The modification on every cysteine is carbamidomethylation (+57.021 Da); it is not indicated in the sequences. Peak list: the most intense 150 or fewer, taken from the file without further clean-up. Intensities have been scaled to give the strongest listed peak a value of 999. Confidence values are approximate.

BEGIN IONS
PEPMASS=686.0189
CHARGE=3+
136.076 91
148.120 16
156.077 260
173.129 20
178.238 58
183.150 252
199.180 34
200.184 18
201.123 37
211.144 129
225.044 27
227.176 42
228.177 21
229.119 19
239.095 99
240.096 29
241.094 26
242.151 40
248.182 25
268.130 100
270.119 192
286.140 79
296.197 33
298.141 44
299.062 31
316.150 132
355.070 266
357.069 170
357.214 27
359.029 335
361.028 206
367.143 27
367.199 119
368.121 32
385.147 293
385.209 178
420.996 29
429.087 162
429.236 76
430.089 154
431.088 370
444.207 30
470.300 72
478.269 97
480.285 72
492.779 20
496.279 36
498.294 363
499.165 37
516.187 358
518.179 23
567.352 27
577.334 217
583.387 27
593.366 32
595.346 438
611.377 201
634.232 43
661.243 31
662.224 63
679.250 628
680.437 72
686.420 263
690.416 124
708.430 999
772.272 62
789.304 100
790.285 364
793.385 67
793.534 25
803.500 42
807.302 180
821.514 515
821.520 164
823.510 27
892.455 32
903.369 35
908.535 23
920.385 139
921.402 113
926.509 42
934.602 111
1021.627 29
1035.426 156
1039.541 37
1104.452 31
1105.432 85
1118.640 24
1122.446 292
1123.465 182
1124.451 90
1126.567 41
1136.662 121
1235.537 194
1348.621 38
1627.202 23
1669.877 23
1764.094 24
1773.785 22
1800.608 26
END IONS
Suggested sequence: PLPSTVLLLSDLQYMDNH
Confidence: high
Formula: C92H146N22O29S
Monoisotopic mass: 2055.0347 Da
Matched intensity: 68%
Backbone bonds with an ion: 14 of 17
Source protein: Protein CLP1 homolog (LOC113504921, A0A7E5WR60)
Protein's organism: Trichoplusia ni
Annotated peaks: [(708.430, "b7"), (679.250, "y5"), (821.514, "b8"), (595.346, "b6"), (790.285, "y6-NH3"), (498.294, "int PSTVL"), (516.187, "y4"), (385.147, "y3"), (1122.446, "y9"), (156.077, "y1"), (183.150, "a2"), (577.334, "b6-H2O"), (611.377, "int PSTVLL"), (1235.537, "y10"), (270.119, "y2"), (807.302, "y6"), (385.209, "int PSTV"), (1035.426, "y8"), (920.385, "y7"), (316.150, "int LSD"), (211.144, "b2"), (690.416, "b7-H2O"), (1136.662, "b11"), (934.602, "b9"), (789.304, "y6-H2O"), (268.130, "int PST-H2O"), (478.269, "b5-H2O"), (136.076, "immonium Y"), (1105.432, "y9-NH3"), (286.140, "int PST"), (429.236, "int LLSD"), (680.437, "a7"), (662.224, "y5-NH3"), (298.141, "int LSD-H2O"), (803.500, "b8-H2O"), (227.176, "int LL"), (242.151, "int LQ"), (1348.621, "y11"), (499.165, "y4-NH3"), (201.123, "int TV"), (496.279, "b5"), (903.369, "y7-NH3"), (199.180, "int LL-CO"), (368.121, "y3-NH3"), (1104.452, "y9-H2O"), (661.243, "y5-H2O"), (444.207, "int SDLQ"), (1021.627, "b10"), (567.352, "a6"), (1118.640, "b11-H2O"), (173.129, "int TV-CO"), (229.119, "int DL")]

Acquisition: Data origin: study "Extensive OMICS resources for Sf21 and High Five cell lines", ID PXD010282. Species listed for the study: Spodoptera frugiperda and Trichoplusia ni. Conditions of this sample: strain: High Five; material: cells; extract: tryptic peptides, high pH reversed-phase prefractionated; method: MaxQuant Andromeda peak list, HCD FTMS. Digestion was done with trypsin. Processing: isotope clusters collapsed and converted to charge 1; other peaks left as measured.